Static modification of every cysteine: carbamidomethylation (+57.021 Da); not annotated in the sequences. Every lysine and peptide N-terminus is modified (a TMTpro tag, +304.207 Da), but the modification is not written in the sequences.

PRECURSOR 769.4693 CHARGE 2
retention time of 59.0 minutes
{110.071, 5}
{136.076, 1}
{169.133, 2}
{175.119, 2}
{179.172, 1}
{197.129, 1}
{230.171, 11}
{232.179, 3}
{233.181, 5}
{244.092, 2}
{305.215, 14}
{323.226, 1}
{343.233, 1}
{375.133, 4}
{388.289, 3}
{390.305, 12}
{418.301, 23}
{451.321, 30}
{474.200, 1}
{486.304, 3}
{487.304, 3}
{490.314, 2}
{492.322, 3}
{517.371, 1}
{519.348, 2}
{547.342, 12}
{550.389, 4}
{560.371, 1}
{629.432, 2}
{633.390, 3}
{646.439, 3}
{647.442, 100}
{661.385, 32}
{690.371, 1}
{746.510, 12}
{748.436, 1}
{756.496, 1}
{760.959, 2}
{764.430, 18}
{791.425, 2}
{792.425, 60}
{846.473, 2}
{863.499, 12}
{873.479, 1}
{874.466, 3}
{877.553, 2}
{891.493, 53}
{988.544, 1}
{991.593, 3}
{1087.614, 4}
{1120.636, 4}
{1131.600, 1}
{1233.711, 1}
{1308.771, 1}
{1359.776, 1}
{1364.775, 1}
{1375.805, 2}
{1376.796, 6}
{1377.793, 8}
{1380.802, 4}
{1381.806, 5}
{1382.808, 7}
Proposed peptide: IENMVPVK
Assignment confidence: high
Lower-ranked matches: none close
Modified residues: only the fixed ones | Calculated mass: 1536.9195 Da | Precursor error: +3.0 ppm | Bond coverage: 7 of 7 | From protein: Cytochrome c oxidase assembly protein COX11, mitochondrial (COX11, Q9Y6N1) | Protein positions: 139-146 | Observed mass: 1536.924 Da | Order not fixed by the main ion series: none
Assignments:
* 451.321 = y1
* 550.389 = y2
* 647.442 = y3
* 746.510 = y4
* 877.553 = y5
* 991.593 = y6
* 1120.636 = y7
* 418.301 = b1
* 547.342 = b2
* 661.385 = b3
* 792.425 = b4
* 891.493 = b5
* 988.544 = b6
* 1087.614 = b7
* 629.432 = y3-H2O
* 873.479 = b5-H2O
* 874.466 = b5-NH3
* 390.305 = a1
* 519.348 = a2
* 633.390 = a3
* 764.430 = a4
* 863.499 = a5
* 760.959 = prec-NH3(2+)
* 169.133 = VP-CO internal
* 197.129 = VP internal
* 244.092 = EN internal
* 375.133 = ENM internal
* 474.200 = ENMV internal
* 305.215 = tag ion

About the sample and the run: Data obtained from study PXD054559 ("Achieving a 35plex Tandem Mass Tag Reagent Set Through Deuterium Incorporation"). Derived from Homo sapiens. Recorded for this sample: material: cells. Enzyme: trypsin. How were the ions fragmented? By HCD.